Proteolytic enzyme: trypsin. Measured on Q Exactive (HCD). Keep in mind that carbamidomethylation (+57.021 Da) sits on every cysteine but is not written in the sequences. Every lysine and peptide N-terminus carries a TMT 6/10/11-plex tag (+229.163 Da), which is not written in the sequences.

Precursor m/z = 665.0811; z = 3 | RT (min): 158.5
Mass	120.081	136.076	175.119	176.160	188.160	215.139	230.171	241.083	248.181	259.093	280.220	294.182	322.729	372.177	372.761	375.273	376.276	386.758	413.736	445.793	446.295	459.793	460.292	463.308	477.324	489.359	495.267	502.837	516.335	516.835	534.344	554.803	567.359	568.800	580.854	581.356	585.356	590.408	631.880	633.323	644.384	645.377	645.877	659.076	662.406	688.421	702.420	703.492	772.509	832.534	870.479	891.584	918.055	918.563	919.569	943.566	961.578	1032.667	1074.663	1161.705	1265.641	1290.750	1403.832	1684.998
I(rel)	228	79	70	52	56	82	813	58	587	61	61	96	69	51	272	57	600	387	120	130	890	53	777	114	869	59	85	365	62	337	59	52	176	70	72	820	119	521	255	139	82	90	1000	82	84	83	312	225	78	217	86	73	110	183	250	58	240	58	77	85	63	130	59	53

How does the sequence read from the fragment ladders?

The neutral mass of the precursor (m/z 665.0811, 3+) is 1992.221 Da.

y-ion ladder, read starting at the C-terminus, from H2O plus a proton (19.018):
y1 376.276: +357.258 = K(+229.16)
y2 477.324: +101.048 = T
y3 590.408: +113.084 = L/I
y4 703.492: +113.084 = L/I
y5 832.534: +129.042 = E
y6 961.578: +129.044 = E
y7 1074.663: +113.085 = L/I
Taking the last y ion from MH+ leaves 918.57 = a gap that this step does not resolve

Here is the b series, read from the N-terminus and starting from a proton (1.007):
b(n) 772.509: +771.502 = a gap that this step does not resolve
b(n) 1032.667: +260.158 = a gap consistent with F + L/I
b(n) 1161.705: +129.038 = E
b(n) 1290.750: +129.045 = E
b(n) 1403.832: +113.082 = L/I
Delta mass, final b ion to full peptide (MH+ minus water): 571.39 = a gap that this step does not resolve

From b 772.509, y 1074.663 and the neutral mass: 147.06 = F

From these steps alone: (771.502 Da)FLEELLTK. L = Leu or Ile.

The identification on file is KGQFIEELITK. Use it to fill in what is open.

771.502 = (tmt)-K(tmt)GQ (calculated 771.501)
The peptide's calculated mass is 1992.223 Da.

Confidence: firm, 99%
Peak annotations: 376.276 [y1] | 477.324 [y2] | 590.408 [y3] | 703.492 [y4] | 832.534 [y5] | 961.578 [y6] | 1074.663 [y7] | 322.729 [b2^2] | 772.509 [b3] | 386.758 [b3^2] | 460.292 [b4^2] | 1032.667 [b5] | 516.835 [b5^2] | 1161.705 [b6] | 581.356 [b6^2] | 1290.750 [b7] | 645.877 [b7^2] | 1403.832 [b8] | 702.420 [b8^2] | 943.566 [y6-H2O] | 659.076 [precursor-H2O^3] | 215.139 [int(IT)] | 241.083 [int(EE-H2O)] | 259.093 [int(EE)] | 372.177 [int(IEE)] | 120.081 [immonium F] | 230.171 [cleaved tag]